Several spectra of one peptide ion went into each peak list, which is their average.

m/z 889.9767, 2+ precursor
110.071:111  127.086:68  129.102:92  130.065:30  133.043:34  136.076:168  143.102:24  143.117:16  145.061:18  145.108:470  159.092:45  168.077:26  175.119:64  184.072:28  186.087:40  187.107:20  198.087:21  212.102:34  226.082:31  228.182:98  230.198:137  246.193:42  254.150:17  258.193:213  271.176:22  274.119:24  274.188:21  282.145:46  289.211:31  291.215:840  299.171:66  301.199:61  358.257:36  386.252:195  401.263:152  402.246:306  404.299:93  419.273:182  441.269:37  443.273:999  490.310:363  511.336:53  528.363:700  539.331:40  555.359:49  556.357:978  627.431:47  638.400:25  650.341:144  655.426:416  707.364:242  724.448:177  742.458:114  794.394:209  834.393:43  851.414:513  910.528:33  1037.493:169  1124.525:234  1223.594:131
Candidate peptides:
#1 (+144.10)-LQGIVSWGSGC(+57.02)AQK(+144.10): near certain
Matched intensity: 87%
Bond coverage: 13 of 13
Order not shown by the fragments: none
Assignments: 291.215: y1+ | 419.273: y2+ | 490.310: y3+ | 650.341: y4+ | 707.364: y5+ | 794.394: y6+ | 851.414: y7+ | 1037.493: y8+ | 1124.525: y9+ | 1223.594: y10+ | 258.193: b1+ | 386.252: b2+ | 443.273: b3+ | 556.357: b4+ | 655.426: b5+ | 742.458: b6+ | 274.188: y1-NH3+ | 401.263: y2-H2O+ | 402.246: y2-NH3+ | 834.393: y7-NH3+ | 539.331: b4-NH3+ | 638.400: b5-NH3+ | 724.448: b6-H2O+ | 910.528: b7-H2O+ | 230.198: a1+ | 358.257: a2+ | 528.363: a4+ | 627.431: a5+ | 145.061: int GS | 186.087: int QG | 187.107: int VS | 274.119: int SW | 299.171: int QGI | 133.043: immonium C(cam) | 159.092: immonium W | 145.108: whole tag

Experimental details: This sample is of Plasmodium falciparum origin. Fragment ions were generated by HCD.